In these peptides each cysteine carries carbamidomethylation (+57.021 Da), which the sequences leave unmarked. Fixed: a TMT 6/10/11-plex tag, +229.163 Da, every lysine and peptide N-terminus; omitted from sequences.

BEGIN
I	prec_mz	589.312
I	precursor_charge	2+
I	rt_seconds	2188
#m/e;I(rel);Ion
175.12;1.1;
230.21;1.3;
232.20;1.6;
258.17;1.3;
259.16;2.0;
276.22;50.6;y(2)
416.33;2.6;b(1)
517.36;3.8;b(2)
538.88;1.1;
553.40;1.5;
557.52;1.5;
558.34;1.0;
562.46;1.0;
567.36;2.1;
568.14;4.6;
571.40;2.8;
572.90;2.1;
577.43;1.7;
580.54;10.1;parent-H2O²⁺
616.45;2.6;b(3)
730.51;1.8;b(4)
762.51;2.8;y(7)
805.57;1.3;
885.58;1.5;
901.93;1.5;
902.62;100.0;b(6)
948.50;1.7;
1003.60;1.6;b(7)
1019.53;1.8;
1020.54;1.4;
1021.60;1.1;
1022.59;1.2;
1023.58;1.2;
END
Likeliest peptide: WTVNGDTR (prob. 99%)
PTMs: only the fixed ones | Formula: C48[13C]4H81N14[15N]O16 | Bond coverage: 6 of 7 | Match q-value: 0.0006 | From protein: Histone-lysine N-methyltransferase NSD2 (NSD2, O96028) | Location: 1153-1160 | Species: Homo sapiens | Residues the ladder does not order: G5-D6

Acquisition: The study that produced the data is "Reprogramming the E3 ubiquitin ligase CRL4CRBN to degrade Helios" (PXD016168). Organism of origin: Homo sapiens. Sample conditions: run type: fraction series; strain: Jurkat; material: cells; health: T-cell acute lymphoblastic leukemia cell line; time: 4 hours; tmt channels: vehicle (DMSO) x3, ALV1 1 µM, ALV2 1 µM; fraction: 12. The peptides come from proteins digested with trypsin. The fragmentation method was CID, and the measurements were made on Orbitrap Fusion Lumos. Expect fragment mass errors of up to 0.5 m/z.